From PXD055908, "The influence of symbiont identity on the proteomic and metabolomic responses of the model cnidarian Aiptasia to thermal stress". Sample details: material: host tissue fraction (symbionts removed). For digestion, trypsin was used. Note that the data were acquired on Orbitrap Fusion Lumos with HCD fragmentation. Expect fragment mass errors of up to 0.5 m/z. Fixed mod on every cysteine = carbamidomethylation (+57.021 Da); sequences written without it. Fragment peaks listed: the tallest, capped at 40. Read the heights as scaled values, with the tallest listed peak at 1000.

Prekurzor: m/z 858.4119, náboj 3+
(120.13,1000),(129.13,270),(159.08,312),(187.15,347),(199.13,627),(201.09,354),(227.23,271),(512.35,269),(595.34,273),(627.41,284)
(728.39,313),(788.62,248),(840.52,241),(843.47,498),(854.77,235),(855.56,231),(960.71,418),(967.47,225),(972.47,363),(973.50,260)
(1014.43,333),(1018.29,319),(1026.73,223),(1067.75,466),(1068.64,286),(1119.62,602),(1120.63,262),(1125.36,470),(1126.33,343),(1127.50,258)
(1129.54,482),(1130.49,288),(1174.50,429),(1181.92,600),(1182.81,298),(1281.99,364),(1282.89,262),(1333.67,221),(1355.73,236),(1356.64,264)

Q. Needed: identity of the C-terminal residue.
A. That is lysine (K).

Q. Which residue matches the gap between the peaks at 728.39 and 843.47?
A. The two peaks differ by 115.08; this matches aspartate (D), residue mass 115.03.

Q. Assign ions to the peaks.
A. 728.39 [y6], 843.47 [y7], 972.47 [y8], 1119.62 [y9], 1333.67 [y11], 1174.50 [y19++], 227.23 [b2], 627.41 [b5], 967.47 [b8], 1355.73 [b11], 129.13 [y1-H2O], 199.13 [a2], 120.13 [Imm-F], 973.50 [y8 iso1], 1120.63 [y9 iso1]

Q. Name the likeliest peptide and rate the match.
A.
  ILDERPENCIDVFEDFSYLAK (confidence 0.99)

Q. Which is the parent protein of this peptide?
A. Radial spokehead-like protein (A0A913X249), residues 34 to 54.

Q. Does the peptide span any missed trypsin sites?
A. Missed sites: 0.

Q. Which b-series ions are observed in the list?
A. b2, b5, b8 and b11.

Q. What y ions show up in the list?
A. y6, y7, y8, y9, y11 and y19.